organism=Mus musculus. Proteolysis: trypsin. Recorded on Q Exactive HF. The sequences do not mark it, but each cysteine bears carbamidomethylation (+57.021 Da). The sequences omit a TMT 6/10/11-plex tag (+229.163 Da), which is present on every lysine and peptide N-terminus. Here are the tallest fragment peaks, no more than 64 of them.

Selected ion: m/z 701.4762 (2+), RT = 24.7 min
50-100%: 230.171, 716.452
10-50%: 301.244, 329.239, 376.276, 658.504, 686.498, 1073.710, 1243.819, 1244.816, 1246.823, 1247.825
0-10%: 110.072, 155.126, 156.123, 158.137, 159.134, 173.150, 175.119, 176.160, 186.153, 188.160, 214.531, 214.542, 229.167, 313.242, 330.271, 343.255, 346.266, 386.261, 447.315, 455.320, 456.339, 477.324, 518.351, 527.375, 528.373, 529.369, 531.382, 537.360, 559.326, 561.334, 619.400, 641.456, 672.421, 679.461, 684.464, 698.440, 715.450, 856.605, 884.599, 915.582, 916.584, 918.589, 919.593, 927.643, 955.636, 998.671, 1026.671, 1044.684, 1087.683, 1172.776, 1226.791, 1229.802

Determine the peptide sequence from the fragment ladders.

Precursor m/z 701.4762, charge 2+, neutral mass 1400.938 Da.

y ladder (C-terminus first), start = water + proton (19.018):
y1 376.276: +357.258 = K(+229.16)
y2 447.315: +71.039 = A
y3 518.351: +71.036 = A
y4 619.400: +101.049 = T
y5 716.452: +97.052 = P
y6 1073.710: +357.258 = K(+229.16)
From: last y ion; to: whole peptide (MH+); difference: 328.24 = V with the terminal +229.16

Start at 1.007 (a proton) and follow the b series from the N-terminus:
b1 329.239: +328.232 = V with the terminal +229.16
b2 686.498: +357.259 = K(+229.16)
b4 884.599: +198.101 = perhaps P + T (order unknown)
b5 955.636: +71.037 = A
b6 1026.671: +71.035 = A
Last b ion to whole peptide (MH+, less water): 357.26 = K(+229.16)

The match is the peptide VKPTAAK. Its calculated mass is 1400.932 Da.

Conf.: 0.99
Assigned peaks:
230.171 intact tag
716.452 y(5)
686.498 b(2)
376.276 y(1)
658.504 a(2)
329.239 b(1)
301.244 a(1)
1073.710 y(6)
537.360 y(6) 2+
447.315 y(2)
518.351 y(3)
955.636 b(5)
1026.671 b(6)
619.400 y(4)
927.643 a(5)
698.440 y(5)-H2O
884.599 b(4)
856.605 a(4)